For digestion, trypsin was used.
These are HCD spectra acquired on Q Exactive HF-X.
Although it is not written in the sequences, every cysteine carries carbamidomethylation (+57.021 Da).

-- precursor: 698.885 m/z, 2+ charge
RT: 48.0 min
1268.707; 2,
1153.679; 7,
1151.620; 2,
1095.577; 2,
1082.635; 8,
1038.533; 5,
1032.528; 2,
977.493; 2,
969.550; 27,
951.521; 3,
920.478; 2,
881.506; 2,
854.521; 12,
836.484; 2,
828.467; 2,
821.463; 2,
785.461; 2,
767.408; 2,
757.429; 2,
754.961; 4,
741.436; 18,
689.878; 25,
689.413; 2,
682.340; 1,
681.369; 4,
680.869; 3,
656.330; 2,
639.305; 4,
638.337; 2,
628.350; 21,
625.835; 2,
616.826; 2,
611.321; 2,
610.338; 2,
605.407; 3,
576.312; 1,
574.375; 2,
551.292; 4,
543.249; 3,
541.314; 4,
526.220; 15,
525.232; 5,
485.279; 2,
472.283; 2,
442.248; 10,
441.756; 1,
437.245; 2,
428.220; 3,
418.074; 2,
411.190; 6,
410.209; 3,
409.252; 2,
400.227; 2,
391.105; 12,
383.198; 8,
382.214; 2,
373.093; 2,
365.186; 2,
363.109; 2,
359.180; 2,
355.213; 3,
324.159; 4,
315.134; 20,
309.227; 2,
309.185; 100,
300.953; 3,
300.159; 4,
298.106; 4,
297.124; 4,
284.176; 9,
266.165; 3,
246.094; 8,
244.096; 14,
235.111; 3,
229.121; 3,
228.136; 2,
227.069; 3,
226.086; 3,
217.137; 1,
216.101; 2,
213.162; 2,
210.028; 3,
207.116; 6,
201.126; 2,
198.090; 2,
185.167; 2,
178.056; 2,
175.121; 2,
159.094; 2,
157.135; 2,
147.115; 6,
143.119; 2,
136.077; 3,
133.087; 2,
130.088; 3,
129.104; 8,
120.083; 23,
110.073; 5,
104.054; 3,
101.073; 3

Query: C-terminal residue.
It is lysine (K).

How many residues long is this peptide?
13 residues.

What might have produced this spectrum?
QDAIDLLSVSAHK
Confidence: very high, 99%

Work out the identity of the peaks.
101.073 = a1 | 110.073 = immonium H | 129.104 = y1-H2O | 130.088 = y1-NH3 | 147.115 = y1 | 201.126 = int LS | 216.101 = a2 | 226.086 = b2-H2O | 227.069 = b2-NH3 | 229.121 = int ID | 244.096 = b2 | 266.165 = y2-H2O | 284.176 = y2 | 297.124 = b3-H2O | 298.106 = b3-NH3 | 300.159 = int DAI | 315.134 = b3 | 355.213 = y3 | 400.227 = a4 | 410.209 = b4-H2O | 411.190 = b4-NH3 | 428.220 = b4 | 442.248 = y4 | 485.279 = y9²⁺ | 526.220 = b5-NH3 | 541.314 = y5 | 543.249 = b5 | 610.338 = y6-H2O | 611.321 = y6-NH3 | 616.826 = b12-H2O²⁺ | 625.835 = b12²⁺ | 628.350 = y6 | 639.305 = b6-NH3 | 656.330 = b6 | 689.878 = precursor-H2O²⁺ | 741.436 = y7 | 854.521 = y8 | 969.550 = y9 | 1082.635 = y10 | 1095.577 = b11-H2O | 1153.679 = y11 | 1268.707 = y12

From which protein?
cysteine desulfurase (MX635_04940, A0AAW8RDM4, Carnobacterium divergens), residues 190 to 202.

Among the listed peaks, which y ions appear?
y1, y2, y3, y4, y5, y6, y7, y8, y9, y10, y11 and y12.

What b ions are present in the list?
b2, b3, b4, b5, b6 and b12.

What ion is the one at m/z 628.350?
What appears at m/z 628.350 is y6, namely the last 6 residues (SVSAHK), charge 1+.